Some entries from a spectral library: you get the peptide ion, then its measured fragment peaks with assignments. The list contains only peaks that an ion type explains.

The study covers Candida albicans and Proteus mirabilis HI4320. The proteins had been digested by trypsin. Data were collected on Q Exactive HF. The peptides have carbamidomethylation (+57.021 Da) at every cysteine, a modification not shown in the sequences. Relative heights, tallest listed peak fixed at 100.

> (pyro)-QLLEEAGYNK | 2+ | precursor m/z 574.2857
129.102(100)(y(1)-H2O) 130.086(31)(y(1)-NH3) 136.076(97)(immonium Y) 147.113(47)(y(1))
197.128(43)(a(2)) 244.130(38)(y(2)-NH3) 261.157(94)(y(2)) 292.130(17)(int. AGY)
310.214(21)(a(3)) 338.207(25)(b(3)) 424.217(20)(y(3)) 481.239(44)(y(4))
552.277(52)(y(5)) 681.319(34)(y(6)) 810.365(29)(y(7))
P(correct): 99%

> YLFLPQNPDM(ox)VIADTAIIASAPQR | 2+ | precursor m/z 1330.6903
120.081(23)(immonium F) 136.076(19)(immonium Y) 175.119(10)(y(1)) 198.124(6)(int. PQ-CO)
199.181(2)(int. II-CO) 211.143(2)(int. LP) 212.102(3)(int. NP) 226.119(41)(int. PQ)
227.175(4)(int. II) 233.164(9)(int. LF-CO) 243.108(5)(int. QN) 249.160(39)(a(2))
261.160(9)(int. LF) 263.072(2)(int. DM(ox)) 277.155(100)(b(2)) 327.128(2)(int. NPD)
339.203(2)(int. LPQ) 340.161(54)(int. PQN) 360.123(10)(int. PDM(ox)) 383.203(11)(y(3)-NH3)
400.230(30)(y(3)) 424.223(43)(b(3)) 437.216(4)(int. PQNP) 453.246(5)(int. LPQN)
454.242(3)(y(4)-NH3) 459.190(11)(int. PDM(ox)V) 471.268(10)(y(4)) 509.312(4)(a(4))
537.309(6)(b(4)) 552.242(7)(int. PQNPD) 558.300(15)(y(5)) 572.276(6)(int. PDM(ox)VI)
629.336(30)(y(6)) 699.273(4)(int. PQNPDM(ox)) 742.422(24)(y(7)) 855.499(8)(y(8))
926.542(9)(y(9)) 1027.590(33)(y(10)) 1142.616(15)(y(11)) 1213.654(29)(y(12))
1326.736(23)(y(13)) 1425.813(8)(y(14)) 1508.843(11)(y(15)-CH4SO) 1623.861(4)(y(16)-CH4SO)
1720.925(27)(y(17)-CH4SO) 1784.931(10)(y(17)) 2060.089(13)(y(20)-CH4SO)
P(correct): 99%

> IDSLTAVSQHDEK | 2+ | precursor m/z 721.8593
129.103(13)(y(1)-H2O) 130.086(8)(y(1)-NH3) 143.117(4)(int. AV-CO) 145.097(6)(int. TA-CO)
147.113(15)(y(1)) 171.113(5)(int. AV) 173.092(12)(int. TA) 175.071(3)(int. DS-CO)
187.144(13)(int. LT-CO) 197.129(9)(int. LT-H2O) 201.123(49)(a(2)) 203.066(17)(int. DS)
215.139(13)(int. LT) 229.118(100)(b(2)) 253.093(30)(int. HD) 258.145(22)(y(2)-H2O)
272.161(5)(int. TAV) 276.156(19)(y(2)) 284.161(16)(int. SLT-H2O) 288.154(5)(a(3))
298.140(78)(b(3)-H2O) 302.171(14)(int. SLT) 316.150(81)(b(3)) 335.145(6)(int. SQH-H2O)
353.155(10)(int. SQH) 364.125(10)(int. HDE-H2O) 382.134(12)(int. HDE) 391.183(22)(y(3))
411.224(6)(b(4)-H2O) 417.198(10)(int. DSLT) 468.184(23)(int. SQHD) 507.746(4)(y(9) 2+)
510.235(13)(y(4)-H2O) 512.277(4)(b(5)-H2O) 528.242(67)(y(4)) 583.311(4)(b(6)-H2O)
638.290(19)(y(5)-H2O) 656.302(13)(y(5)) 725.324(8)(y(6)-H2O) 726.313(5)(y(6)-NH3)
743.332(77)(y(6)) 824.393(5)(y(7)-H2O) 825.380(3)(y(7)-NH3) 842.401(46)(y(7))
895.430(4)(y(8)-H2O) 896.419(4)(y(8)-NH3) 913.438(56)(y(8)) 996.483(7)(y(9)-H2O)
997.468(6)(y(9)-NH3) 1014.485(62)(y(9)) 1127.570(7)(y(10)) 1214.598(10)(y(11))
1329.634(6)(y(12)) 1330.628(6)(y(12) M+1)
P(correct): 99%

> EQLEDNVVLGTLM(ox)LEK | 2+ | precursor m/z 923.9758
129.103(26)(y(1)-H2O) 130.086(11)(y(1)-NH3) 147.113(20)(y(1)) 240.098(100)(b(2)-H2O)
241.081(21)(b(2)-NH3) 258.108(85)(b(2)) 258.144(19)(y(2)-H2O) 276.156(14)(y(2))
313.186(7)(int. NVV) 329.146(19)(int. DNV) 341.109(15)(int. EDN-H2O) 353.181(67)(b(3)-H2O)
358.161(22)(int. LED) 359.120(20)(int. EDN) 371.191(20)(b(3)) 389.240(28)(y(3))
419.195(15)(int. GTLM(ox)) 428.213(12)(int. DNVV) 458.189(14)(int. EDNV) 472.206(12)(int. LEDN)
472.277(36)(y(4)-CH4SO) 482.224(17)(b(4)-H2O) 500.237(6)(b(4)) 536.273(34)(y(4))
585.360(26)(y(5)-CH4SO) 631.343(6)(y(5)-H2O) 649.359(12)(y(5)) 686.404(14)(y(6)-CH4SO)
711.291(8)(b(6)-H2O) 743.428(61)(y(7)-CH4SO) 750.406(9)(y(6)) 789.414(8)(y(7)-H2O)
807.427(45)(y(7)) 810.367(25)(b(7)-H2O) 856.515(49)(y(8)-CH4SO) 920.513(40)(y(8))
955.582(48)(y(9)-CH4SO) 1019.577(34)(y(9))
P(correct): 99%